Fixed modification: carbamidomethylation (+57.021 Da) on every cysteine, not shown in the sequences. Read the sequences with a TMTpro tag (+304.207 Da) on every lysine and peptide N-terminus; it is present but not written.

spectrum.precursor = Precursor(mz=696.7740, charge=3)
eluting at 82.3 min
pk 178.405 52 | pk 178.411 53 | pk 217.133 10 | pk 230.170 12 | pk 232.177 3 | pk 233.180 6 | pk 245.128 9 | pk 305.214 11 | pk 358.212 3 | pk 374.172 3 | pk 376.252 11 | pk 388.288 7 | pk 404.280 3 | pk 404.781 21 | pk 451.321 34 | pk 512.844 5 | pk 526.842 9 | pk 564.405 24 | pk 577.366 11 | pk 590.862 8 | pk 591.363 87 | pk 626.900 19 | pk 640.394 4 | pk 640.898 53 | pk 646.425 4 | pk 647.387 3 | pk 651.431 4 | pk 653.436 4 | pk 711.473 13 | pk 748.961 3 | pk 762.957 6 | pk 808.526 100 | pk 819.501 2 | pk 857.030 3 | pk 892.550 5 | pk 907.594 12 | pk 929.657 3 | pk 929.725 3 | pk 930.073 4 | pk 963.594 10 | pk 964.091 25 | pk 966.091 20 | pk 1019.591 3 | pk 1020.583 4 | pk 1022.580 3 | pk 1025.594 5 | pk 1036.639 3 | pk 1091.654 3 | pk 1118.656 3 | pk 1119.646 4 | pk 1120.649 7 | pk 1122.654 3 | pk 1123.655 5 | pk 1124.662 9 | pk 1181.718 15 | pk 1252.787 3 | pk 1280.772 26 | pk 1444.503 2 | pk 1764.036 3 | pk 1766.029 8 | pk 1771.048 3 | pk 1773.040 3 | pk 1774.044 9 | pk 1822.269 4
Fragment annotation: [(451.321, "y1"), (564.405, "y2"), (711.473, "y3"), (808.526, "y4"), (907.594, "y5"), (1036.639, "y6"), (857.030, "y9(2+)"), (376.252, "b1"), (404.781, "b2(2+)"), (526.842, "b4(2+)"), (1181.718, "b5"), (591.363, "b5(2+)"), (640.898, "b6(2+)"), (762.957, "b8(2+)"), (819.501, "b9(2+)"), (217.133, "int. PF-CO"), (245.128, "int. PF"), (358.212, "int. PFL"), (374.172, "int. PFE"), (305.214, "intact tag")]
Proposed peptide: AKPFEVPFLK
Estimated probability: 0.99
Formula: C83[13C]21H165N15[15N]6O22
Theoretical neutral mass: 2087.2965 Da
Precursor mass error: +1.8 ppm
Explained intensity: 53%
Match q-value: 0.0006
Taxon: Homo sapiens
Observed mass: 2087.300 Da

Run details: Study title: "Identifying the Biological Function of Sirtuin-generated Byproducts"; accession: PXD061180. The biological source of the sample is Homo sapiens. Proteins were proteolysed with trypsin. Tandem mass spectra were obtained on Orbitrap Fusion Lumos by means of HCD fragmentation.